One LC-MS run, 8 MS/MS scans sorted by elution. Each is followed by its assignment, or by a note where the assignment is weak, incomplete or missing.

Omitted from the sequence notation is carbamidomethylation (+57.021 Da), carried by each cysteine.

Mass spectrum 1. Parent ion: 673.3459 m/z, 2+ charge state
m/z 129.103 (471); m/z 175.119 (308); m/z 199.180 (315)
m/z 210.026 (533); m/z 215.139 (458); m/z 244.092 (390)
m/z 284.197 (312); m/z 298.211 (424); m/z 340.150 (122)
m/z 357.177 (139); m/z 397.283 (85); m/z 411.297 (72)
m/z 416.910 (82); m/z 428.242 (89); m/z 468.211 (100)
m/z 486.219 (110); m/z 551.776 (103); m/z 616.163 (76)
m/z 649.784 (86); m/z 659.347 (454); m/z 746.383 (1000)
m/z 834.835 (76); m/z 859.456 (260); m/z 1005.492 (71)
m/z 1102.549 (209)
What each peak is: [(175.12, "y_1"), (659.35, "y_6"), (746.38, "y_7"), (859.46, "y_8"), (1102.55, "y_10"), (551.78, "y_10^2"), (486.22, "b_4"), (340.15, "b_3-H2O"), (468.21, "b_4-H2O"), (215.14, "a_2"), (244.09, "int(DQ)"), (357.18, "int(IDQ)")]
First choice: EIDQLSGGELQR at M+1 - 90%
Mods: none
Share of listed intensity explained: 58%
Protein's organism: Caenorhabditis elegans
Residues the ladder does not order: E1-I2, D3-Q4, G7-Q11

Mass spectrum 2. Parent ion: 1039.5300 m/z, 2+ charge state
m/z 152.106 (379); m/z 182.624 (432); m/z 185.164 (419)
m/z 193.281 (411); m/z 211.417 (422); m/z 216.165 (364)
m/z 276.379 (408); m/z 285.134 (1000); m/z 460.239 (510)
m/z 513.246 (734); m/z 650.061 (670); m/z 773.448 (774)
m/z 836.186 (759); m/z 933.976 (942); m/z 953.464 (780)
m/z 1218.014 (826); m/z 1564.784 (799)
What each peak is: [(953.46, "y_8"), (1564.78, "y_15"), (285.13, "b_2"), (513.25, "b_4")]
First choice: HFIDVGAGVIDSDYRGEVK at M+1 - 60%; other - 40%

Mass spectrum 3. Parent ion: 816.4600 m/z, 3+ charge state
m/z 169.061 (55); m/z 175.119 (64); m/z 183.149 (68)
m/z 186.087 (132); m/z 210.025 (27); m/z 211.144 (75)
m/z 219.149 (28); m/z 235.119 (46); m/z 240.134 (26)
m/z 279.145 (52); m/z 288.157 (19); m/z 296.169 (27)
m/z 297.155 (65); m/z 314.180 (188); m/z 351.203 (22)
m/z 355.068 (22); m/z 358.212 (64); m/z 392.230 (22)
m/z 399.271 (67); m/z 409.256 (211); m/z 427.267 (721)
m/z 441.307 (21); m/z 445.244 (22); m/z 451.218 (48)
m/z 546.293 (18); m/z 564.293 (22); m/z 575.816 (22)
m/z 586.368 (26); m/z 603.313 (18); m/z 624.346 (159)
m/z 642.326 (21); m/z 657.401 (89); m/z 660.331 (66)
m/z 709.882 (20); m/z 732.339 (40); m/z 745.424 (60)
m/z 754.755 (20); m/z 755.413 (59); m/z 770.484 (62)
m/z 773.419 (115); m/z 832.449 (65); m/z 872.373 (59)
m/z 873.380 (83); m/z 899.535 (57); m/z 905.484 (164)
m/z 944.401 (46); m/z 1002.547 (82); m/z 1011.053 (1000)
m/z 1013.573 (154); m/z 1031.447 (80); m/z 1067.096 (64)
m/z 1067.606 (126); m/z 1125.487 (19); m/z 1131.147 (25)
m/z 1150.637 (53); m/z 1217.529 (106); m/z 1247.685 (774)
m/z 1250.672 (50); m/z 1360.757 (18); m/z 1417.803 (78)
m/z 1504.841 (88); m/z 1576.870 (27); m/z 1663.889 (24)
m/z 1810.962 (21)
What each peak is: [(175.12, "y_1"), (586.37, "y_5"), (657.40, "y_6"), (770.48, "y_7"), (899.54, "y_8"), (1013.57, "y_9"), (1150.64, "y_10"), (575.82, "y_10^2"), (1247.69, "y_11"), (624.35, "y_11^2"), (1360.76, "y_12"), (1417.80, "y_13"), (1504.84, "y_14"), (905.48, "y_17^2"), (1067.10, "y_20^2"), (1131.15, "y_21^2"), (186.09, "b_2"), (314.18, "b_3"), (427.27, "b_4"), (169.06, "b_2-NH3"), (296.17, "b_3-H2O"), (297.16, "b_3-NH3"), (409.26, "b_4-H2O"), (399.27, "a_4"), (183.15, "int(IP-CO)"), (211.14, "int(IP)"), (235.12, "int(PH)"), (358.21, "int(PIF)"), (445.24, "int(PIFS)"), (603.31, "int(PIFSAS)"), (1067.61, "y_20^2 M+1")]
First choice: GQKIPIFSASGLPHNEIAAQIVR at M+1 - 99%
Mods: none
Share of listed intensity explained: 61%
Protein's organism: Caenorhabditis elegans
Residues the ladder does not order: G1-Q2, P5-I6, F7-A9, A19-V22

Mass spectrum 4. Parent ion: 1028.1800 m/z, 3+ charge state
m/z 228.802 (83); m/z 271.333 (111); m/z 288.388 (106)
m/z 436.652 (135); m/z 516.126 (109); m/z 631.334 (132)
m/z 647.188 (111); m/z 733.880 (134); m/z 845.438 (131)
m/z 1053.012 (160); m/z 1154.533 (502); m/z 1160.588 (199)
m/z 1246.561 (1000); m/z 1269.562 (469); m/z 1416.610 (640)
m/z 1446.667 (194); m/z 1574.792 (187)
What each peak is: [(1154.53, "y_10"), (1269.56, "y_11"), (1416.61, "y_12")]
First choice: ALSTQHQTKVEIESLFDGEDFSETLTR at M+1 - 35%; ALSTQ[Deamidated]HQTKVEIESLFDGEDFSETLTR - 10%; ALSTQHQ[Deamidated]TKVEIESLFDGEDFSETLTR - 10%; other - 45%

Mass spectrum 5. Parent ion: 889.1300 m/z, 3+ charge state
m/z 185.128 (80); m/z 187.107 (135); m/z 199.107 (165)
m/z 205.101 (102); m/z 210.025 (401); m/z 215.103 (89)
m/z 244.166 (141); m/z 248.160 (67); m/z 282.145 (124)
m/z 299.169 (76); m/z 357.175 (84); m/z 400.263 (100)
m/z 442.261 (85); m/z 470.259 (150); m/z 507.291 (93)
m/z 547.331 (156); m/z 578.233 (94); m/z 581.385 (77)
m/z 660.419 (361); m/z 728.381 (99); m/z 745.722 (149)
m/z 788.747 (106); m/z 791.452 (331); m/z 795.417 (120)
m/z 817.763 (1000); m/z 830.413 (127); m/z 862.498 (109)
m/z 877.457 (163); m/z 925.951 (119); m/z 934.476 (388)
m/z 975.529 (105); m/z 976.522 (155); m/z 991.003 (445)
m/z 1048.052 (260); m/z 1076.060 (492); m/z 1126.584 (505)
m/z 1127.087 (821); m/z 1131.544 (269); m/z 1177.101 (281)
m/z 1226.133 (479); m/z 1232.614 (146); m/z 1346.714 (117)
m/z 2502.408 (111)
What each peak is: [(244.17, "y_2"), (400.26, "y_3"), (547.33, "y_4"), (660.42, "y_5"), (791.45, "y_6"), (862.50, "y_7"), (976.52, "y_8"), (1346.71, "y_11"), (795.42, "y_13^2"), (934.48, "y_15^2"), (991.00, "y_16^2"), (1076.06, "y_18^2"), (1126.58, "y_19^2"), (1177.10, "y_20^2"), (215.10, "b_2"), (925.95, "y_15-NH3^2"), (187.11, "a_2"), (199.11, "int(PT)"), (357.18, "int(PTTG)"), (470.26, "int(PTTGL)"), (1127.09, "y_19^2 M+1")]
First choice: VDPTTGLIDYDKLEQNAMLFRPK at M+1 - 99%
Mods: none
Share of listed intensity explained: 56%
Protein's organism: Caenorhabditis elegans
Residues the ladder does not order: V1-D2, G6-L7, D9-Y10, D11-K12, L13-Q15, P22-K23

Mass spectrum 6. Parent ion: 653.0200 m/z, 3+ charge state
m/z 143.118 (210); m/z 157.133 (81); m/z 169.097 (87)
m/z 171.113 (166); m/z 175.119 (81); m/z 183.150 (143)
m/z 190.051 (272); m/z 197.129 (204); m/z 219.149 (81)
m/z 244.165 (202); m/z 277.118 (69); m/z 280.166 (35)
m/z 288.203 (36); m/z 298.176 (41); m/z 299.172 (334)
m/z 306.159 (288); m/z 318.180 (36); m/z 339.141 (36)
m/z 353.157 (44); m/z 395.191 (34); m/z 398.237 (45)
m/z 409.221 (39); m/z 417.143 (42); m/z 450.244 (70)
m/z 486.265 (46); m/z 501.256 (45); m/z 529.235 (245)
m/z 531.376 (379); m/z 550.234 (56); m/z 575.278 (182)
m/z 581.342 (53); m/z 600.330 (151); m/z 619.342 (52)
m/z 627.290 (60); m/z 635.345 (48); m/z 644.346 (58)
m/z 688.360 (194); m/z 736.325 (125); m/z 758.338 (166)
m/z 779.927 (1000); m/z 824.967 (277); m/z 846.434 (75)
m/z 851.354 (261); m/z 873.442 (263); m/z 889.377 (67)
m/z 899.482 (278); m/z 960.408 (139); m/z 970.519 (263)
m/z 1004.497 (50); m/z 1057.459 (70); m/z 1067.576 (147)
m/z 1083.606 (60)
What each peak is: [(575.28, "y_5"), (688.36, "y_6"), (873.44, "y_8"), (501.26, "b_4"), (600.33, "b_5"), (899.48, "b_8"), (450.24, "b_8^2"), (970.52, "b_9"), (1083.61, "b_10"), (299.17, "int(ALN)")]
First choice: VRMNVLADALNAINNAEK at M+1 - 90%
Mods: none
Share of listed intensity explained: 25%
Residues the ladder does not order: V1-N4, L6-D8, N11-A12, N14-K18

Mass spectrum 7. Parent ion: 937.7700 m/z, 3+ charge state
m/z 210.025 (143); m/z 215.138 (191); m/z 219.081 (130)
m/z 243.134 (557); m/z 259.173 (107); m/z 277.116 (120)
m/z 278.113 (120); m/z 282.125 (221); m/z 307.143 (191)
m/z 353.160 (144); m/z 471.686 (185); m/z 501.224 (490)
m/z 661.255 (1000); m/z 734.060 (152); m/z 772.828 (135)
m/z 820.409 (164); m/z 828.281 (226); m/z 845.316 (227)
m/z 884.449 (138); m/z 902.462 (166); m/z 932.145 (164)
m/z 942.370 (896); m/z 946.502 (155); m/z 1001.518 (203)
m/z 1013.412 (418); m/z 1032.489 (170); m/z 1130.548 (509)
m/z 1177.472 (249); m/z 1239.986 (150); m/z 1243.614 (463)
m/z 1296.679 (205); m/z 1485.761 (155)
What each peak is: [(307.14, "y_2"), (501.22, "y_4"), (661.26, "y_5"), (243.13, "b_2"), (1130.55, "b_10"), (1243.61, "b_11"), (1485.76, "b_13"), (215.14, "a_2"), (277.12, "int(EF)")]
First choice: ELIMDADKDVLIEFYAPWCGHCK at M+1 - 90%
Mods: only the fixed ones
Share of listed intensity explained: 43%
Protein's organism: Caenorhabditis elegans
Residues the ladder does not order: E1-L2, I3-V10, I12-E13, F14-W18, G20-H21, C22-K23

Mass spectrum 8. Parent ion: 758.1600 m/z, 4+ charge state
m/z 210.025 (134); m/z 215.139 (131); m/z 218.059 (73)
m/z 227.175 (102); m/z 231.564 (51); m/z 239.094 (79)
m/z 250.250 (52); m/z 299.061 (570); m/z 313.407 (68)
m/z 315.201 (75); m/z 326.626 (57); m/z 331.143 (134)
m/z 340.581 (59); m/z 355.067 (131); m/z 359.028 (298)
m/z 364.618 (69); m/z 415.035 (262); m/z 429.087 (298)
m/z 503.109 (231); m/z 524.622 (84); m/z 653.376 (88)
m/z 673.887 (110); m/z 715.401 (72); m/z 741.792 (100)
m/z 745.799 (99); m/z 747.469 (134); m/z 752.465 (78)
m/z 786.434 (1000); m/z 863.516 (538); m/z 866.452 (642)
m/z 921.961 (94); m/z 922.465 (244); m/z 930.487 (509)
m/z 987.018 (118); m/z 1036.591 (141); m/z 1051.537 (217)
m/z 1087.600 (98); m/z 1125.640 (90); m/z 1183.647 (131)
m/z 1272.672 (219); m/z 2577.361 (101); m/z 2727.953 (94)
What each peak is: [(786.43, "y_15^2"), (524.62, "y_15^3"), (866.45, "y_16^2"), (930.49, "y_17^2"), (987.02, "y_18^2"), (1051.54, "y_19^2"), (227.18, "b_2"), (715.40, "b_6"), (1087.60, "y_10-NH3"), (921.96, "y_17-NH3^2"), (922.47, "y_17-NH3^2 M+1")]
First choice: LLEPVYLVEIQCPEAAVGGIYGVLNRR at M+1 - 90%
Mods: only the fixed ones
Share of listed intensity explained: 40%
Protein's organism: Caenorhabditis elegans
Residues the ladder does not order: E3-Y6, L7-V8, P13-R27

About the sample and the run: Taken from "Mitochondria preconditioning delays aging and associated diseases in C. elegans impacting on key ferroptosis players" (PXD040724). This sample is of Caenorhabditis elegans origin. Sample details: material: whole worms; extract: tryptic digest of worm lysate. The peptides come from proteins digested with trypsin. Data acquired on Q Exactive.